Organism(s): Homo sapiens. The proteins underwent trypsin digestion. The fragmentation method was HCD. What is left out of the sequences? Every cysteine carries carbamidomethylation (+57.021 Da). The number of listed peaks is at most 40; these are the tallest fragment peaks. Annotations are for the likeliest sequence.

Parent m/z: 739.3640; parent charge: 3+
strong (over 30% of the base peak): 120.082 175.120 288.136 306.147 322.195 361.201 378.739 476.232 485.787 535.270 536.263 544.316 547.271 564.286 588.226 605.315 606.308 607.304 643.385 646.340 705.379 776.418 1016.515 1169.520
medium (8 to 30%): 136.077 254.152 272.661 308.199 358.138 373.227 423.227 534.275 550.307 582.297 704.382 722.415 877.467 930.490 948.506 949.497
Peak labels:
m/z 175.120: y1+
m/z 535.270: y4+
m/z 606.308: y5+
m/z 705.379: y6+
m/z 776.418: y7+
m/z 877.467: y8+
m/z 948.506: y9+
m/z 306.147: b3+
m/z 582.297: b5+
m/z 1169.520: b10+
m/z 930.490: y9-H2O+
m/z 288.136: b3-H2O+
m/z 564.286: b5-H2O+
m/z 358.138: internal NQD
m/z 120.082: imm F
m/z 136.077: imm Y
Rank 1: FGTLYTENQDVATAVASLCR - secure
Mods: only the fixed ones | Chemical formula: C95H150N26O33S | Monoisotopic mass: 2215.0579 Da | Error: +5.5 ppm | Share of listed intensity explained: 48% | From protein: 1-aminocyclopropane-1-carboxylate synthase-like protein 1 (ACCS, Q96QU6) | Protein's organism: Homo sapiens | Measured neutral mass: 2215.070 Da